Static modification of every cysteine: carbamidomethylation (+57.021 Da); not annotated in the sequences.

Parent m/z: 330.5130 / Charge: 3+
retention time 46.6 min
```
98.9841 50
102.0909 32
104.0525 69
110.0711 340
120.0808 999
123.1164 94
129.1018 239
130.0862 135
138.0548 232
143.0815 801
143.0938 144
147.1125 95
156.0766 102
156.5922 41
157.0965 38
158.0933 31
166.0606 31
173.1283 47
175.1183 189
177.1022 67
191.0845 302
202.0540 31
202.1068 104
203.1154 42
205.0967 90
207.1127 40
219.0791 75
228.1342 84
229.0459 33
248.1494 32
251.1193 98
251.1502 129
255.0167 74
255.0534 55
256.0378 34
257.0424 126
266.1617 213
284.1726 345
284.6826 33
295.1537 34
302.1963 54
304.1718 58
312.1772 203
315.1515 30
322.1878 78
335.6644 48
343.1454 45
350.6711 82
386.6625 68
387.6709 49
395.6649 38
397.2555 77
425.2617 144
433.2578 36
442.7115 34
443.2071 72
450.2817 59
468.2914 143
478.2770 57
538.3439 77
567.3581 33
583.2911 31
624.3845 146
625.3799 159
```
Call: SMFGVAIHK
Confidence in the match: very strong, 99%
Alternative assignments: n/a
Elemental formula: C45H72N12O11S | Calculated monoisotopic mass: 988.5164 Da | Bond coverage: 7 of 8 | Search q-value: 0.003 | Protein match: Kelch-like protein 41 (Klhl41, A2AUC9) | Position in protein: 486-494 | Order not fixed by the main ion series: S1-M2
Matched peaks: 104.0525 (immonium M); 110.0711 (immonium H); 120.0808 (immonium F); 129.1018 (y1-H2O); 130.0862 (y1-NH3); 147.1125 (y1); 191.0845 (a2); 219.0791 (b2); 228.1342 (int(GVA)); 266.1617 (y2-H2O); 284.1726 (y2); 322.1878 (int(AIH)); 397.2555 (y3); 450.2817 (y4-H2O); 468.2914 (y4); 567.3581 (y5); 624.3845 (y6)

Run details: The origin of the sample is Mus musculus. Protease: trypsin. The mass spectrometer used was Orbitrap Fusion Lumos, with HCD as the fragmentation method.